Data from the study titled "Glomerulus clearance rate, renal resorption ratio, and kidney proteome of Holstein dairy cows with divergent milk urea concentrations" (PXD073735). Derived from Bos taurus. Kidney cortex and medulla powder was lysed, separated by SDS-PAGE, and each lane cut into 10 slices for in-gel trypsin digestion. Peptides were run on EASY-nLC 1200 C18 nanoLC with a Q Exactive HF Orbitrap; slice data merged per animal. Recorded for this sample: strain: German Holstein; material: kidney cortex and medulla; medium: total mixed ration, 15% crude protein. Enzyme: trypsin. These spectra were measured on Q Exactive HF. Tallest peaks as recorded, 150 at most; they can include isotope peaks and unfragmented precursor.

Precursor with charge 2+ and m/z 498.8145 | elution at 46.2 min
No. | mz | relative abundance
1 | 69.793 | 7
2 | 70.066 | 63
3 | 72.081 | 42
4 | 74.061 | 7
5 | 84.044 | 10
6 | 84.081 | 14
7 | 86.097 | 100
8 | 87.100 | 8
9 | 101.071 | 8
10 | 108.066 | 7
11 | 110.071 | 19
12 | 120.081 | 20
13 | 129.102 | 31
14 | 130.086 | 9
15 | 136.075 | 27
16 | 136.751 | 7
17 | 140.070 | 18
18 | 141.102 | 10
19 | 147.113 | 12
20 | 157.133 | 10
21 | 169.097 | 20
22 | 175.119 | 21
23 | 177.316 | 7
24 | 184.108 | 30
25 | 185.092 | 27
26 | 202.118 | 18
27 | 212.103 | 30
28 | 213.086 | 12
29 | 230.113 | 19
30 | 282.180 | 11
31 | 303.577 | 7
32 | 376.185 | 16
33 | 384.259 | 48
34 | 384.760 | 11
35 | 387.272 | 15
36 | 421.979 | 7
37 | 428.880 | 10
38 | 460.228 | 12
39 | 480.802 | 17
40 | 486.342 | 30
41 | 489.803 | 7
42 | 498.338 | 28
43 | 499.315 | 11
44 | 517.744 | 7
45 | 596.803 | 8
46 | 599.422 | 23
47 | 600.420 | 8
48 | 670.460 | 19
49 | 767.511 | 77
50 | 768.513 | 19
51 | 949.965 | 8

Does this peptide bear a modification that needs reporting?
Nope.

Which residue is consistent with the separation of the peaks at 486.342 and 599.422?
A residue mass of 113.084, that of leucine or isoleucine (L/I), matches the observed gap of 113.080.

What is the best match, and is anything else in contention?
QTPALVVLR
Reliability: confident, 98%

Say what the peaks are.
175.119 is y1, 387.272 is y3, 486.342 is y4, 599.422 is y5, 670.460 is y6, 767.511 is y7, 384.259 is y7++, 230.113 is b2, 212.103 is b2-H2O, 213.086 is b2-NH3, 101.071 is a1, 202.118 is a2, 489.803 is prec-H2O++, 141.102 is internal PA-CO, 169.097 is internal PA, 282.180 is internal PAL, 70.066 is imm(P), 72.081 is imm(V), 74.061 is imm(T), 84.044 is imm(Q-NH3), 86.097 is imm(L/I), 87.100 is imm(L/I) isotope, 384.760 is y7++ isotope, 600.420 is y5 isotope, 768.513 is y7 isotope

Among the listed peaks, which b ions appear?
b2.

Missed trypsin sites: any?
Zero.

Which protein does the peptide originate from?
Aldo-keto reductase family 1, member C3 (3-alpha hydroxysteroid dehydrogenase, type II) (AKR1C3, Q2TBN0), residues 250 to 258.

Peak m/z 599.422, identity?
m/z 599.422 is due to y5, that is, the last 5 residues (LVVLR), charge 1+.